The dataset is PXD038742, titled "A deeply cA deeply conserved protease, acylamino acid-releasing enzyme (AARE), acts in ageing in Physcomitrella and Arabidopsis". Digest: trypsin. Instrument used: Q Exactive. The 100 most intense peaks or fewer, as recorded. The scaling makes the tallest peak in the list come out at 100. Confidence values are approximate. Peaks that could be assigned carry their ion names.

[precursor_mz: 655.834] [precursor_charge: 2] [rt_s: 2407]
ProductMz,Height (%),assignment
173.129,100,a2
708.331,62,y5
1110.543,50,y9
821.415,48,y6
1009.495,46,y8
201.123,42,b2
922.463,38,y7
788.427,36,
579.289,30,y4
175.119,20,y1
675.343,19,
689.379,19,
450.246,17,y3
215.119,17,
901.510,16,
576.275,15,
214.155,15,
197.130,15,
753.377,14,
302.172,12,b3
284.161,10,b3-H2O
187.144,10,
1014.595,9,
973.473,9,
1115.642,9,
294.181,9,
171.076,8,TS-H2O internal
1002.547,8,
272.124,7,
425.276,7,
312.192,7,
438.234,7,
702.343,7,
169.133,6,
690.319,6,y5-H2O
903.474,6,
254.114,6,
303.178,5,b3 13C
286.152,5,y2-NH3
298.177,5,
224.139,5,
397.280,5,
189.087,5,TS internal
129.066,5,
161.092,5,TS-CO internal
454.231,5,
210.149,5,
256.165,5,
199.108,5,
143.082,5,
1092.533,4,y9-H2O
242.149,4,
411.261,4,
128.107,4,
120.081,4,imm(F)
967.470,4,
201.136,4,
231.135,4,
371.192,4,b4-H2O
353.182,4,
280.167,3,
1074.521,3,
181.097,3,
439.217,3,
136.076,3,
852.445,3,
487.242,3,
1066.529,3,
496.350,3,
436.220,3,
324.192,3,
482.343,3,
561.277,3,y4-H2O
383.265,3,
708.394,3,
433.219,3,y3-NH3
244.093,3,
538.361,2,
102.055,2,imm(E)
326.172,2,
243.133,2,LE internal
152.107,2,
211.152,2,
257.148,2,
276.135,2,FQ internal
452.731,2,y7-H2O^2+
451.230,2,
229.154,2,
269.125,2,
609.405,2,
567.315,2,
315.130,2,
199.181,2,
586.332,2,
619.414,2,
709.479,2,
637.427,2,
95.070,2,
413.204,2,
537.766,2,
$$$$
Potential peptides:
#1 SLTSTLEEFQR, very high, 99%
Modifications: none
Theoretical neutral mass: 1309.6514 Da
Share of listed intensity explained: 56%
Bonds covered: 8 of 10
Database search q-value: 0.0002
Source protein: Uncharacterized protein (LOC112288657, A0A2K1JV93)
Measured neutral mass: 1309.653 Da
Residues whose order the peaks leave open: S1-L2, F9-Q10